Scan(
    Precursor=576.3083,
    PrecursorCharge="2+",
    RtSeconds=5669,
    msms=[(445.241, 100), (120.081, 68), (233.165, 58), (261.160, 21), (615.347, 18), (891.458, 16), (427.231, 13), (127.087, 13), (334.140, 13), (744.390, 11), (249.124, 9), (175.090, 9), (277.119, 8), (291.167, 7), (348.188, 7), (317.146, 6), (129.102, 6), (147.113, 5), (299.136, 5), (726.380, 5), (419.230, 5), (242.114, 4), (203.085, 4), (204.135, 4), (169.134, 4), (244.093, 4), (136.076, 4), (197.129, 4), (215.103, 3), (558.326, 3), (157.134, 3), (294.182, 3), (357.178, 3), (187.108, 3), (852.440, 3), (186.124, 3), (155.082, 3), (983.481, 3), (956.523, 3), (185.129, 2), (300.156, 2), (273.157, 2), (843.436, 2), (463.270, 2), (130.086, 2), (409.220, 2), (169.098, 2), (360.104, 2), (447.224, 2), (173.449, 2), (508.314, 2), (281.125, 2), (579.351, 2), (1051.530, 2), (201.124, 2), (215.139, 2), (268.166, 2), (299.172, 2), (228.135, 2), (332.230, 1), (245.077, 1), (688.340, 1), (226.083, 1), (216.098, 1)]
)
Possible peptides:
1) FLFEGLPGSGK (99%)
Elemental formula: C55H82N12O15
Precursor error: -0.2 ppm
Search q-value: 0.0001
Protein match: ATPase, AAA family (spoVK, D5RFJ7)
Protein's organism: Fusobacterium nucleatum
Order not shown by the fragments: F1-L2
Fragment assignments: 120.081 = immonium F; 127.087 = PG-CO internal; 129.102 = y1-H2O; 130.086 = y1-NH3; 147.113 = y1; 155.082 = PG internal; 186.124 = y2-H2O; 187.108 = y2-NH3; 204.135 = y2; 233.165 = a2; 242.114 = PGS internal; 249.124 = FE-CO internal; 261.160 = b2; 268.166 = GLP internal; 273.157 = y3-H2O; 277.119 = FE internal; 291.167 = y3; 299.136 = PGSG internal; 299.172 = y7-H2O++; 300.156 = EGL internal; 334.140 = FEG internal; 348.188 = y4; 427.231 = y5-H2O; 445.241 = y5; 447.224 = LFEG internal; 558.326 = y6; 615.347 = y7; 726.380 = y8-H2O; 744.390 = y8; 843.436 = b8-H2O; 891.458 = y9
Probably mixed in: AMALNEIMFQNMGKK, charge 3, m/z 575.95; its peaks: 203.085 = b2; 332.230 = y3; 463.270 = y4; 852.440 = y7; 983.481 = y8

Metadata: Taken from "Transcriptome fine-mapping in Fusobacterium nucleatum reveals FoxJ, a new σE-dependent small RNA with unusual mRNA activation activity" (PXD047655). Sample source (organism): Fusobacterium nucleatum subsp. nucleatum ATCC 23726. Sample conditions: strain: ATCC 23726; material: cells; genome: NZ_CP028109.1. Proteolytic enzyme: trypsin. Fragmentation: HCD; instrument: Orbitrap Fusion.